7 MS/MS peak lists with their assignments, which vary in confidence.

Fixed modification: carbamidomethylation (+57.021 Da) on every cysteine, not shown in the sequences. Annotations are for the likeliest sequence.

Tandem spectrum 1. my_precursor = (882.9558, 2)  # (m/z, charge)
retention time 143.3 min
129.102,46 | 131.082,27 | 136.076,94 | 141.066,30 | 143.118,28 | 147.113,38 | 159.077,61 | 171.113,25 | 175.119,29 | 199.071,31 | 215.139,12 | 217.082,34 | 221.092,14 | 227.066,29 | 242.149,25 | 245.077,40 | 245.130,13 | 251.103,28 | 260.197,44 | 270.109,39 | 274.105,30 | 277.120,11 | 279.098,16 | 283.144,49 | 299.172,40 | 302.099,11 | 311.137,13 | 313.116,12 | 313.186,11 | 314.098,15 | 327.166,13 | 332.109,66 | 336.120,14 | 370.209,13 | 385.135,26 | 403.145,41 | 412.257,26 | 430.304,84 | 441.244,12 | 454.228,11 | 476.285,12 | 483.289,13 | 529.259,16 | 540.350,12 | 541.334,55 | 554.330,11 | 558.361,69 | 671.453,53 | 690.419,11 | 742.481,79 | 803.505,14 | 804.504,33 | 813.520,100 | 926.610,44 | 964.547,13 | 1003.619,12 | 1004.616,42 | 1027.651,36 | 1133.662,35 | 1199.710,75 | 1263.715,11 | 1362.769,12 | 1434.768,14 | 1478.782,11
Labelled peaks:
  147.113 y1 +K
  260.197 y2 +L
  430.304 y4 +GL
  558.361 y5 +Q
  671.453 y6 +I
  742.481 y7 +A
  813.520 y8 +A
  926.610 y9 +L
  1027.651 y10 +T
  1199.710 y12 +GD
  1362.769 y13 +Y
  159.077 b2 +AS
  403.145 b4 +ED
  129.102 y1-H2O
  541.334 y5-NH3
  141.066 b2-H2O
  270.109 b3-H2O
  385.135 b4-H2O
  131.082 a2
  143.118 internal-GL-CO
  171.113 internal-GL
  199.071 internal-SE-H2O
  215.139 internal-TL
  217.082 internal-SE
  221.092 internal-YG
  227.066 internal-ED-H2O
  242.149 internal-IQ
  245.077 internal-ED
  251.103 internal-DY-CO
  274.105 internal-GDT
  279.098 internal-DY
  299.172 internal-IQG
  313.186 internal-AIQ
  314.098 internal-SED-H2O
  332.109 internal-SED
  336.120 internal-DYG
  370.209 internal-AIQG
  412.257 internal-IQGL
  136.076 Y immonium
Top hit: ASEDYGDTLAAIQGLLK
Estimated confidence: 0.99

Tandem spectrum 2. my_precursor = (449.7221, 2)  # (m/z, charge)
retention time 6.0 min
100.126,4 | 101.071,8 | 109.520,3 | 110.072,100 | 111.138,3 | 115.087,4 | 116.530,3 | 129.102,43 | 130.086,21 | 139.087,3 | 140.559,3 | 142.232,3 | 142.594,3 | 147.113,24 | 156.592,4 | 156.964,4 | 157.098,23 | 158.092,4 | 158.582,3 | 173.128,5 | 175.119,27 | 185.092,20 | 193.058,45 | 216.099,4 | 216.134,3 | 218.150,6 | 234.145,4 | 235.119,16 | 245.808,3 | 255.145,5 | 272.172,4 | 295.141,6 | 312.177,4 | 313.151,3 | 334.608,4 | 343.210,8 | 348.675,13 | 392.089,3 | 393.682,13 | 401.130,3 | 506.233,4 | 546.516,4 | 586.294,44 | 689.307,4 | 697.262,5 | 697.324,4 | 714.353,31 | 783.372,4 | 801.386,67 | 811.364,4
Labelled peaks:
  175.119 y1 +R
  272.172 y2 +P
  343.210 y3 +A
  586.294 y6 +GGE
  714.353 y7 +Q
  801.386 y8 +S
  185.092 b2 +PS
  313.151 b3 +Q
  158.092 y1-NH3
  255.145 y2-NH3
  697.324 y7-NH3
  348.675 y7-H2O++
  783.372 y8-H2O
  295.141 b3-H2O
  157.098 a2
  216.099 internal-SQ
  101.071 Q immonium
Top hit: PSQGGEAPR
Estimated confidence: 0.90

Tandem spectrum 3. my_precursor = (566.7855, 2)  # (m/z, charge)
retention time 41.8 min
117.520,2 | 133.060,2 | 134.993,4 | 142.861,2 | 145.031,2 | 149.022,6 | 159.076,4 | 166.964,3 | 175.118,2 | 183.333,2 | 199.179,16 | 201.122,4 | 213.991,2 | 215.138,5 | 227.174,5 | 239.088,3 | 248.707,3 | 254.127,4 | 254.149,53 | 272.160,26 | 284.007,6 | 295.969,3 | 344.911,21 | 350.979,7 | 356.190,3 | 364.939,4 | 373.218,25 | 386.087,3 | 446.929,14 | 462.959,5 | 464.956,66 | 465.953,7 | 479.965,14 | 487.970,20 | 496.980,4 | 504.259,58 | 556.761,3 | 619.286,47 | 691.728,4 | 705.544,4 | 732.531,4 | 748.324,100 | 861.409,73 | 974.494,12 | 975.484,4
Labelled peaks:
  175.118 y1 +R
  373.218 y3 +PT
  504.259 y4 +M
  619.286 y5 +D
  748.324 y6 +E
  861.409 y7 +L
  974.494 y8 +L
  159.076 b2 +AS
  272.160 b3 +L
  356.190 y3-NH3
  254.149 b3-H2O
  199.179 internal-LL-CO
  201.122 internal-SL
  227.174 internal-LL
Top hit: ASLLEDMPTR
Estimated confidence: 0.99

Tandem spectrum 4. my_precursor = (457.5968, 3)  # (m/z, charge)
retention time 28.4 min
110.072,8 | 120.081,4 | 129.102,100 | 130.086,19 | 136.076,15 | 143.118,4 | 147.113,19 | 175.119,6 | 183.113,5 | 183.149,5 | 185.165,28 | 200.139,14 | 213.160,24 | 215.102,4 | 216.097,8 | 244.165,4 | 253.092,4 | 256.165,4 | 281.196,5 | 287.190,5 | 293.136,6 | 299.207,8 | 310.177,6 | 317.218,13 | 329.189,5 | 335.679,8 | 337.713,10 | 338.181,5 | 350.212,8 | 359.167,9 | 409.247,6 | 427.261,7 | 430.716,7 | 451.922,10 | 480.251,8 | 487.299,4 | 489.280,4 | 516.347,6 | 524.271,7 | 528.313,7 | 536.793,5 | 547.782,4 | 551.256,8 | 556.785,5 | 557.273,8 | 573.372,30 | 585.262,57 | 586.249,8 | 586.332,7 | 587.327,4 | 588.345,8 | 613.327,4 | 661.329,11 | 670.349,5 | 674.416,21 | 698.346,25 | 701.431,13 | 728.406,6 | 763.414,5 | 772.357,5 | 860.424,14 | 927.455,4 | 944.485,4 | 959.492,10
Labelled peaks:
  147.113 y1 +K
  310.177 y2 +Y
  409.247 y3 +V
  524.271 y4 +D
  661.329 y5 +H
  860.424 y7 +AQ
  430.716 y7++
  959.492 y8 +V
  480.251 y8++
  536.793 y9++ +L
  586.332 y10++ +V
  200.139 b2 +AK
  299.207 b3 +V
  129.102 y1-H2O
  130.086 y1-NH3
  772.357 y6-NH3
  183.113 b2-NH3
  281.196 b3-H2O
  451.922 precursor-NH3+++
  110.072 H immonium
  136.076 Y immonium
Top hit: AKVLVAQHDVYK
Estimated confidence: 0.99

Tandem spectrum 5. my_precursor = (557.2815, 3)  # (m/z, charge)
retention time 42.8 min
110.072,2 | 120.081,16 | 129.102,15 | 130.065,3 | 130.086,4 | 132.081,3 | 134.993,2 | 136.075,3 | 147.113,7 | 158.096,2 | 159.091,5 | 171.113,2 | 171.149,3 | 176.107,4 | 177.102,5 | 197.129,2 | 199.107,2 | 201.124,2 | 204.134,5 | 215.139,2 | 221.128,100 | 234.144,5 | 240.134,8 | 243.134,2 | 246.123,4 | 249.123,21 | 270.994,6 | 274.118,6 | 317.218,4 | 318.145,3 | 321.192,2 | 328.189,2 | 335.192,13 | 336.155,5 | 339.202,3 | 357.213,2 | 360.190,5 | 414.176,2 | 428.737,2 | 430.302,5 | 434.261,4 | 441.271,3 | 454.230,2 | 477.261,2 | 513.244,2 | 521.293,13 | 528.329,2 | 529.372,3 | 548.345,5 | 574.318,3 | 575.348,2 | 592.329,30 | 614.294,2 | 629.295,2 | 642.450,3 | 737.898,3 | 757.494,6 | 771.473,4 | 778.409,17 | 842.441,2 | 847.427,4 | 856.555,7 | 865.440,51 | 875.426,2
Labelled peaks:
  147.113 y1 +K
  234.144 y2 +S
  335.192 y3 +T
  434.261 y4 +V
  521.293 y5 +S
  592.329 y6 +A
  778.409 y7 +W
  865.440 y8 +S
  129.102 y1-H2O
  130.086 y1-NH3
  574.318 y6-H2O
  847.427 y8-H2O
  318.145 internal-TFS-H2O
  336.155 internal-TFS
  120.081 F immonium
  159.091 W immonium
Top hit: (carb)-EDLRTFSWASVTSK
Estimated confidence: 0.90

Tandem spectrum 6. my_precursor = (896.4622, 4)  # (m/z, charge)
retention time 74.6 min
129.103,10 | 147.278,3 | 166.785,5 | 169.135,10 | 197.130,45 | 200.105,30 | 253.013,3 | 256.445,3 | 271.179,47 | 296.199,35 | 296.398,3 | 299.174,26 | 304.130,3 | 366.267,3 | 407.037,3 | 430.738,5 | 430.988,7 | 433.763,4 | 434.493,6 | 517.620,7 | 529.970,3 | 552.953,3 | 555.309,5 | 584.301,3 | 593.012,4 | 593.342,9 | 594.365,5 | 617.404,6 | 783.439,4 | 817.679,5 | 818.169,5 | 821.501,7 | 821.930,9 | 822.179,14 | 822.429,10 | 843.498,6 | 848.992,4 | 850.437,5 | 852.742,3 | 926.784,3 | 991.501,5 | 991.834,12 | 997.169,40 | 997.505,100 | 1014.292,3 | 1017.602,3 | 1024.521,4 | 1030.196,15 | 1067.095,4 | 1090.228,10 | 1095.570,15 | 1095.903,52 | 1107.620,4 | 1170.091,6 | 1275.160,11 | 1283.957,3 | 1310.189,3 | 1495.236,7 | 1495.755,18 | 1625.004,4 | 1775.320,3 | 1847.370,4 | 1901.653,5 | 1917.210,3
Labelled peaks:
  617.404 y5
  821.501 y7 +GF
  850.437 y14++
  1310.189 y23++
  1495.236 y27++
  997.169 y27+++
  1030.196 y28+++ +V
  1095.570 y30+++ +PV
  200.105 b3 +AAG
  299.174 b4 +V
  594.365 b7 +PVV
  129.103 y1-H2O
  271.179 a4
  296.199 internal-VPV
  997.505 y27+++ M+1
  1095.903 y30+++ M+1
Top hit: AAGVPVVPGTDAPITSLHEAHEFSNTYGFPIIFK
Estimated confidence: 0.60

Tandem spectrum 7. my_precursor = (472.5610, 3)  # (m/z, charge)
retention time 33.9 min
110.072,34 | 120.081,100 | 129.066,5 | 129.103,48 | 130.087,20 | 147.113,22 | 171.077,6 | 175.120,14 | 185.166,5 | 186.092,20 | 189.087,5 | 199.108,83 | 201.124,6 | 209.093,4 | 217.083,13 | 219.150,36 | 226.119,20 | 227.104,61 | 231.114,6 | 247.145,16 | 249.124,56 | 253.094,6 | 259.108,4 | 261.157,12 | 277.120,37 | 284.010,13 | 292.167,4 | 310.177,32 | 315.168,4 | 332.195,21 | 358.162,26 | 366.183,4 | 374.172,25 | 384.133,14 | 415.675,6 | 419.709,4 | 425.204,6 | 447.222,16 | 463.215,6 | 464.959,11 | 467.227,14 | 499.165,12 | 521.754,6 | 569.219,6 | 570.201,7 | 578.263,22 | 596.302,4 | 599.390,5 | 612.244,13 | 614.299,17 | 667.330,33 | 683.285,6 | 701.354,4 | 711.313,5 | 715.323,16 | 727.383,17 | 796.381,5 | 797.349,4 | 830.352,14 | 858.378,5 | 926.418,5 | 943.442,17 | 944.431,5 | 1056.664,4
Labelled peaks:
  147.113 y1 +K
  261.157 y2 +N
  332.195 y3 +A
  447.222 y4 +D
  578.263 y5 +M
  715.323 y6 +H
  358.162 y6++
  830.352 y7 +D
  415.675 y7++
  943.442 y8 +I
  521.754 y9++ +V
  227.104 b2 +PE
  374.172 b3 +F
  701.354 b6 +VID
  419.709 b7++ +H
  129.103 y1-H2O
  130.087 y1-NH3
  315.168 y3-NH3
  463.215 y8-H2O++
  209.093 b2-H2O
  199.108 a2
  219.150 internal-FV-CO
  247.145 internal-FV
  249.124 internal-EF-CO
  253.094 internal-DH
  259.108 internal-EF-H2O
  277.120 internal-EF
  384.133 internal-DHM
  499.165 internal-DHMD
  110.072 H immonium
  120.081 F immonium
Top hit: PEFVIDHMDANK
Estimated confidence: 0.99

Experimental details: The biological material was derived from Homo sapiens. MS2 fragmentation method: HCD.